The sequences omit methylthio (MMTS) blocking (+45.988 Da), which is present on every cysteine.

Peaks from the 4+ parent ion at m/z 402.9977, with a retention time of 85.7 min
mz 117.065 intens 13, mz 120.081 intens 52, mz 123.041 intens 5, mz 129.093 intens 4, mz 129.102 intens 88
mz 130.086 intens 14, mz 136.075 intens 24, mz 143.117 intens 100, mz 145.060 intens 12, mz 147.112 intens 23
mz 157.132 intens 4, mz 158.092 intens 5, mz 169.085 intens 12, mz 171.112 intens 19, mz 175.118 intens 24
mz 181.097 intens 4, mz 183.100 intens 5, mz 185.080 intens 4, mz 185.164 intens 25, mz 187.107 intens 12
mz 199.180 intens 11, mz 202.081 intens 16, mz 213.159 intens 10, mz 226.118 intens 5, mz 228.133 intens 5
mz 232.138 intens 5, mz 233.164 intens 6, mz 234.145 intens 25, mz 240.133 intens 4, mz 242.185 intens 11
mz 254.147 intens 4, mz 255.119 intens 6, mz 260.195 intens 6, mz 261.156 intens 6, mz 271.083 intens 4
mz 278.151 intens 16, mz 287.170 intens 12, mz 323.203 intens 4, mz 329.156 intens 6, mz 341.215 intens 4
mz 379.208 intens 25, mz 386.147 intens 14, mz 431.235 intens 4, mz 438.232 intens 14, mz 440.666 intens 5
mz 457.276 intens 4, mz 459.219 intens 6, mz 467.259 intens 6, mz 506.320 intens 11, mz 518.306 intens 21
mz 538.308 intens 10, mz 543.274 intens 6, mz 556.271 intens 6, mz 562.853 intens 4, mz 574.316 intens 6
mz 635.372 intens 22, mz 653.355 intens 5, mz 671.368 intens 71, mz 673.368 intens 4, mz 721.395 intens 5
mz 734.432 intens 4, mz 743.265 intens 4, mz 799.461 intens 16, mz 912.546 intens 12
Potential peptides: {"GLSGGIIVIKPPKDSK": "99%"}
Calculated monoisotopic mass: 1607.9610 Da
Matched intensity: 48%
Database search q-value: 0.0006
Species: Saccharomyces cerevisiae
Precursor neutral mass: 1607.962 Da
Order not shown by the fragments: G1-L2, S3-I6, I7-V8, P12-D14
Peak annotations: [(129.102, "y1-H2O"), (130.086, "y1-NH3"), (143.117, "a2"), (147.112, "y1"), (171.112, "b2"), (202.081, "internal-SGG"), (228.133, "internal-GGI"), (234.145, "y2"), (240.133, "b3-H2O"), (323.203, "internal-KPP"), (341.215, "internal-GGII"), (438.232, "internal-PPKD"), (467.259, "b6-H2O"), (562.853, "y10++"), (574.316, "y5"), (653.355, "y6-H2O"), (671.368, "y6"), (799.461, "y7"), (912.546, "y8")]

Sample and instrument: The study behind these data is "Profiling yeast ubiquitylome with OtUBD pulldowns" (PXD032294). The sample was taken from Saccharomyces cerevisiae. The sample: material: whole cell lysate, affinity pulldown eluate; medium: YPD; time: mid-exponential phase. The peptides result from digestion with trypsin. MS/MS acquired on Q Exactive.